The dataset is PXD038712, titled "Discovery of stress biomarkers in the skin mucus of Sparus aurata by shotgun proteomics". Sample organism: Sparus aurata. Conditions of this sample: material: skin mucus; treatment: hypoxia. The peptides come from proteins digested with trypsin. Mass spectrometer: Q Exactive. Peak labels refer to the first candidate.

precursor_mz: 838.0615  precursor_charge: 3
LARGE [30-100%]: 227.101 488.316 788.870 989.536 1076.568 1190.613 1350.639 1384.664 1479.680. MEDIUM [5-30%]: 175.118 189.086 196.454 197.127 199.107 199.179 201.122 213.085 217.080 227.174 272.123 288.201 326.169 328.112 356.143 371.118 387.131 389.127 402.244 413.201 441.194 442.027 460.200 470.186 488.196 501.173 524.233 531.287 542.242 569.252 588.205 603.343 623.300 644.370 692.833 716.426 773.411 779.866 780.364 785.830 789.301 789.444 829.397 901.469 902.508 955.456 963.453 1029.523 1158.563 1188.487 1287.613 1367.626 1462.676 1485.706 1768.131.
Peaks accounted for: 175.118 [y1 +R], 288.201 [y2 +I], 402.244 [y3 +N], 531.287 [y4 +E], 644.370 [y5 +L], 773.411 [y6 +E], 901.469 [y7 +Q], 1029.523 [y8 +Q], 1158.563 [y9 +E], 1287.613 [y10 +E], 1384.664 [y11 +P], 692.833 [y11++], 1485.706 [y12 +T], 963.453 [y16++], 217.080 [b2 +SE], 389.127 [b4 +DG], 488.196 [b5 +V], 1367.626 [y11-NH3], 371.118 [b4-H2O], 470.186 [b5-H2O], 569.252 [b6-H2O], 189.086 [a2], 460.200 [a5], 272.123 [internal DGV], 328.112 [internal PDD], 356.143 [internal PEE], 441.194 [internal PDDL], 542.242 [internal PDDLT]
Possible identities:
1. SEDGVVPDDLTPEEQQELENIR (high, 99%)
Mods: none | Formula: C104H166N28O44 | Precursor mass error: +0.6 ppm | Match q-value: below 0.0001 | Protein: Cytohesin 1a (CYTH1, A0A671YRR8) | Protein positions: 5-26 | Organism: Sparus aurata | Observed mass: 2511.163 Da | Order taken from the database: S1-E2, D3-G4, P7-L10
Apparently also in the isolation window: VPEC(cam)NSSWLDTVIR (2+), giving 197.127 [b2], 326.169 [b3], 488.316 [y4], 603.343 [y5], 716.426 [y6], 902.508 [y7], 989.536 [y8], 1076.568 [y9], 1188.487 [b10], 1190.613 [y10], 1350.639 [y11], 1479.680 [y12]